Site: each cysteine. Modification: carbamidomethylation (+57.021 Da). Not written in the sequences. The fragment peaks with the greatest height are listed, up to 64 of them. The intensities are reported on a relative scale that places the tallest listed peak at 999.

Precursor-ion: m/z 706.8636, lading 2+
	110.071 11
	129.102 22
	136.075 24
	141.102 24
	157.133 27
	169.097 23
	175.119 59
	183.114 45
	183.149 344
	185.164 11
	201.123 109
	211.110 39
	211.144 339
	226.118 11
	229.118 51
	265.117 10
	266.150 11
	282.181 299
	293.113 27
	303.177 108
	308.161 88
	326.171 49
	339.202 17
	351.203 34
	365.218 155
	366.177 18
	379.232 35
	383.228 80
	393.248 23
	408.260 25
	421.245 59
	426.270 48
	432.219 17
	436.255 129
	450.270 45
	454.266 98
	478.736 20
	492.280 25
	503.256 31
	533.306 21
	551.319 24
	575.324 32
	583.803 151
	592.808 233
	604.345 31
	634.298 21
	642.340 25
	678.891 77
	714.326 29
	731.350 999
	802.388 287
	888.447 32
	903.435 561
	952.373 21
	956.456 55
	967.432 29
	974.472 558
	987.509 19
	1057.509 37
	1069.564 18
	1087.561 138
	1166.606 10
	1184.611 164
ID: [Acetyl]-SVPLATAPMAEQR
Confidence: firm, 99%
Not ruled out: none
Elemental formula: C60H101N17O20S
Monoisotopic mass: 1411.7130 Da
Mass error: -0.2 ppm
Cleavages seen: 12 of 12
From protein: Coatomer subunit gamma-1 (COPG1, Q9Y678)
Residues: 578-590
Species: Homo sapiens
Ion assignments: y1 (175.12) | y2 (303.18) | y3 (432.22) | y4 (503.26) | y5 (634.30) | y6 (731.35) | y6²⁺ (366.18) | y7 (802.39) | y8 (903.44) | y9 (974.47) | y10 (1087.56) | y11 (1184.61) | y11²⁺ (592.81) | y12²⁺ (642.34) | b2 (229.12) | b3 (326.17) | y6-NH3 (714.33) | y9-H2O (956.46) | y9-H2O²⁺ (478.74) | y11-H2O (1166.61) | y11-H2O²⁺ (583.80) | b2-H2O (211.11) | b3-H2O (308.16) | b4-H2O (421.25) | b5-H2O (492.28) | a2 (201.12) | internal AP-CO (141.10) | internal AP (169.10) | internal PL-CO (183.15) | internal PL (211.14) | internal PLA (282.18) | internal PLAT (383.23) | internal PLATA (454.27) | internal PLATAP (551.32)

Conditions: The sample was obtained from Homo sapiens. Digestion was done with trypsin. The peptide ions were fragmented by HCD.